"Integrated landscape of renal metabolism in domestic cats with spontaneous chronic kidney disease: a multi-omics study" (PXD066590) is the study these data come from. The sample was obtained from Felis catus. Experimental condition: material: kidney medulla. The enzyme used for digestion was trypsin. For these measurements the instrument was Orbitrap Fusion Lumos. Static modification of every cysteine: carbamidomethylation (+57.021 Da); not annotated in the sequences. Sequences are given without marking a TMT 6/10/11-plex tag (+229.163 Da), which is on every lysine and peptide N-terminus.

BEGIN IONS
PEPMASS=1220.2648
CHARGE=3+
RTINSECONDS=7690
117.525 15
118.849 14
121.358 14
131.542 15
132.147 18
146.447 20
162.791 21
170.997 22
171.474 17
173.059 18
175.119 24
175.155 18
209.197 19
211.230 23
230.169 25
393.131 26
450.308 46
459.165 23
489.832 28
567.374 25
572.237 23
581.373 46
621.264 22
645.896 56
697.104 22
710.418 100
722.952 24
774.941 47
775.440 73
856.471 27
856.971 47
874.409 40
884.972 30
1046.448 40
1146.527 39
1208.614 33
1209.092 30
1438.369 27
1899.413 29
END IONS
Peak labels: 175.119 [y1 +R], 874.409 [y7], 1046.448 [y9 +GD], 450.308 [b4^2+], 581.373 [b6^2+ +VY], 645.896 [b7^2+ +E], 710.418 [b8^2+ +E], 774.941 [b9^2+ +E], 856.471 [b10^2+ +Y], 884.972 [b11^2+ +G], 230.169 [tag ion], 775.440 [b9^2+ 13C], 856.971 [b10^2+ 13C]
Leading candidate: AIKQVYEEEYGSSLEDDVVGDTSGYYQR - high
Modified residues: only the fixed ones | Chemical formula: C155[13C]8H246N36[15N]2O57 | Monoisotopic mass: 3657.7728 Da | Mass error: -0.1 ppm | Share of listed intensity explained: 51% | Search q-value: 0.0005 | Species: Felis catus | Measured neutral mass: 3657.773 Da | Residues the ladder does not order: A1-Q4, V5-Y6, S12-V19, G20-D21, T22-Q27